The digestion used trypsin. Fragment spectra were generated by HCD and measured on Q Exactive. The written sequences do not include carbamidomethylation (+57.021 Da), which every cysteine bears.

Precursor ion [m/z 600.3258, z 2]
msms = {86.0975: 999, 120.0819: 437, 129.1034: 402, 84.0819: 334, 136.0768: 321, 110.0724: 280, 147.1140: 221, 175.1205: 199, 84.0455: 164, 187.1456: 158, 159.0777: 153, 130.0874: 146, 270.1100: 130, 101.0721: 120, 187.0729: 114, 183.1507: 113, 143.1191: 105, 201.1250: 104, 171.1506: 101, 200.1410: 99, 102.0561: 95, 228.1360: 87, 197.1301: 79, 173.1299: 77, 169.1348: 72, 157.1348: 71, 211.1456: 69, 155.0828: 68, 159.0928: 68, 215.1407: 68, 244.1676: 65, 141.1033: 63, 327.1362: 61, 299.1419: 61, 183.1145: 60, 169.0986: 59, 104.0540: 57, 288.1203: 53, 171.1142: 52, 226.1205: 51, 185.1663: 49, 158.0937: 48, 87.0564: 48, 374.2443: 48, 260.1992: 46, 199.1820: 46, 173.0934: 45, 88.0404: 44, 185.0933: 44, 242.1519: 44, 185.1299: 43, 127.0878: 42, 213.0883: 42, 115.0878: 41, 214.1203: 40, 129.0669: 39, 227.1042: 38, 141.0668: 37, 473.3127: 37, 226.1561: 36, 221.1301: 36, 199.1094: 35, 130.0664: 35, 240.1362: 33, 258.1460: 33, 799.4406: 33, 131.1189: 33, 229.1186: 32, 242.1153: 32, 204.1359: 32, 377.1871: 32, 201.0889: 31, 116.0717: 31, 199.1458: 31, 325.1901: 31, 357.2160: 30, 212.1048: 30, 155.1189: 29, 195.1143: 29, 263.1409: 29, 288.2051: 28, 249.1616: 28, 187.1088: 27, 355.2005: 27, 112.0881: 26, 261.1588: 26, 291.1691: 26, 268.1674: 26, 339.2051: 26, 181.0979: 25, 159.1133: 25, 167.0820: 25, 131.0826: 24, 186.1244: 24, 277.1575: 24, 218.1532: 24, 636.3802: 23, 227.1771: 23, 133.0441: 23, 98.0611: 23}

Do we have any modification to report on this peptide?
No.

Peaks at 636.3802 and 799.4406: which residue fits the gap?
Peak-to-peak difference 163.0604; matches tyrosine (Y), residue mass 163.0633.

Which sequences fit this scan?
DATIYYVNLK
Reliability: 99%
Next best: none in contention

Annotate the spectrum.
imm. K-NH3 84.0819
imm. L/I 86.0975
imm. N 87.0564
a1 88.0404
y1-H2O 129.1034
y1-NH3 130.0874
imm. Y 136.0768
y1 147.1140
a2 159.0777
b2 187.0729
y2 260.1992
b3-H2O 270.1100
b3 288.1203
y3-NH3 357.2160
y3 374.2443
int(YVN) 377.1871
y4 473.3127
y5 636.3802
y6 799.4406

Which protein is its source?
Alpha-1B-glycoprotein (A1bg, Q9EPH1, Rattus norvegicus), residues 273 to 282.

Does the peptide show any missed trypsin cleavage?
No site was missed.

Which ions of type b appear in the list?
b2 and b3.

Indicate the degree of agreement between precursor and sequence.
The theoretical m/z is 600.3190, which gives an error of +11.4 ppm.